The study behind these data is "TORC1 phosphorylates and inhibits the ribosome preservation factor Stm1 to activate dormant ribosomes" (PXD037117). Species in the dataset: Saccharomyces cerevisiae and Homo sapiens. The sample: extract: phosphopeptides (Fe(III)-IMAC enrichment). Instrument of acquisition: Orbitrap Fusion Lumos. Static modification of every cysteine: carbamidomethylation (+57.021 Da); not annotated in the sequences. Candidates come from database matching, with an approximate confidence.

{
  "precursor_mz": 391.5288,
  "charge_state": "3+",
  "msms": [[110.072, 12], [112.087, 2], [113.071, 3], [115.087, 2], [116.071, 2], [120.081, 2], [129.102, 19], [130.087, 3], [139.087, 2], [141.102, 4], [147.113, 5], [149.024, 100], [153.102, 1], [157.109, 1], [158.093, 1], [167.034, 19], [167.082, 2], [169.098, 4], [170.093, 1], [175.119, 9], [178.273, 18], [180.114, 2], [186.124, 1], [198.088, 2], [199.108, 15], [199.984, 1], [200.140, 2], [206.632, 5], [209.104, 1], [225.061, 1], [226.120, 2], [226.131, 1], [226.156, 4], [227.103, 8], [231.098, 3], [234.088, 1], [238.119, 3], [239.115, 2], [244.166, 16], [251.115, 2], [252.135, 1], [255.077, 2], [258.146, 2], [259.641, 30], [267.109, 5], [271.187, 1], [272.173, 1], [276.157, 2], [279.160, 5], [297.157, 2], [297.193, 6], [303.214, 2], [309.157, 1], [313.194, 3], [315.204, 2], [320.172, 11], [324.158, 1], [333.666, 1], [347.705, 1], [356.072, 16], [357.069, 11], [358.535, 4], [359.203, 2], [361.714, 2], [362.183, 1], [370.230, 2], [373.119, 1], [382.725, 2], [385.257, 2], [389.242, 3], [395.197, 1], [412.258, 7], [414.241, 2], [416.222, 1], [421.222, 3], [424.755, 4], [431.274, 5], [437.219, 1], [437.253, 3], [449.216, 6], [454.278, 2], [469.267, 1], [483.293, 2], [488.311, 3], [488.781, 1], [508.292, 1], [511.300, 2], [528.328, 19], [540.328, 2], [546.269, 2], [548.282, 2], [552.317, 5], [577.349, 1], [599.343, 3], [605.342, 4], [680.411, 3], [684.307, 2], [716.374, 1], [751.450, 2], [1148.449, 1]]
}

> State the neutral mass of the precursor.
Evaluating 3 × (m/z − 1.00728) gives 1171.565 Da.

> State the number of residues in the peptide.
11 residues.

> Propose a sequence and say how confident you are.
#1 PEPAKS[+79.9663]APAPK, 99%

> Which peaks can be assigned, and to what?
129.102 is y1-18, 130.087 is y1-17, 147.113 is y1, 199.108 is a2, 206.632 is y4^2, 226.156 is y2-18, 227.103 is b2, 244.166 is y2, 297.193 is y3-18, 315.204 is y3, 324.158 is b3, 395.197 is b4, 412.258 is y4, 416.222 is b9-98^2, 424.755 is y9-98^2, 483.293 is y5, 552.317 is y6-98, 680.411 is y7-98, 751.450 is y8-98

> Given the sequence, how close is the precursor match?
The theoretical value, m/z 391.5286, yields a relative error of +0.6 ppm.

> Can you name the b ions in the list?
b2, b3 and b4.

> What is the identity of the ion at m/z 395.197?
At m/z 395.197 the ion is b4, which denotes the first 4 residues (PEPA), charge 1+.